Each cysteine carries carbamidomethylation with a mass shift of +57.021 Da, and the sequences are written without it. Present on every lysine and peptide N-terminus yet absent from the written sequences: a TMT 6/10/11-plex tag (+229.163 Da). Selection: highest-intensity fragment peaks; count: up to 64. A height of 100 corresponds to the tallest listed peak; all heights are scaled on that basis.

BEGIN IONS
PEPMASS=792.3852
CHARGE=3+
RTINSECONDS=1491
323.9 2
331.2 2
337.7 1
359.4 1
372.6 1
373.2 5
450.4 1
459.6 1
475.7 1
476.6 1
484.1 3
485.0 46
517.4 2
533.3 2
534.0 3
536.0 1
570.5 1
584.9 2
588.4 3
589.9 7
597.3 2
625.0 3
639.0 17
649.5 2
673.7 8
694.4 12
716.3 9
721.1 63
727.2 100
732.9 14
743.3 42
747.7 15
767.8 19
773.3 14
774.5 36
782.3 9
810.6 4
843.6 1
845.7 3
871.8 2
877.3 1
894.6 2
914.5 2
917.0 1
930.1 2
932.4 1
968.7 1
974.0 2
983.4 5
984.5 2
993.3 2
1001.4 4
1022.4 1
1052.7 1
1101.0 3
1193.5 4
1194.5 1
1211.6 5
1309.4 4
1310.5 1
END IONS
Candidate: SKAPGS[Phospho]PLS[Phospho]SEGAAGEGVR (prob. 80%); SKAPGS[Phospho]PLSS[Phospho]EGAAGEGVR (prob. 15%)
Source protein: CapZ-interacting protein (RCSD1, Q6JBY9) | Organism: Homo sapiens
Explained peaks, assuming the first:
b6-H3PO4 2+: 485.0
b8 2+: 639.0
y8: 716.3
b9-H3PO4 2+: 673.7
b8-H3PO4 2+: 589.9
b3 2+: 373.2
y13-H3PO4: 1211.6
y11-H3PO4: 1001.4
y13: 1309.4
b13-H3PO4 2+: 845.7
b18 2+: 1101.0
y6: 588.4
b13 2+: 894.6
y3: 331.2
y13 iso1: 1310.5

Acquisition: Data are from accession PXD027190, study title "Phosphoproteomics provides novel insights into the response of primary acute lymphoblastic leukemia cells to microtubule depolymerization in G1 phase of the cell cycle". Taxon: Homo sapiens. Experimental condition: strain: ALL-5 primary acute lymphoblastic leukemia cells; material: cells (G1 phase, elutriated); health: acute lymphoblastic leukemia; medium: Iscove's Modified Dulbecco's Medium with supplements; extract: phosphopeptide enriched (TiO2 and Fe-NTA). Protease: trypsin. Note that the instrument was Orbitrap Fusion Lumos. Fragment masses are of low resolution, good to about 0.5 m/z.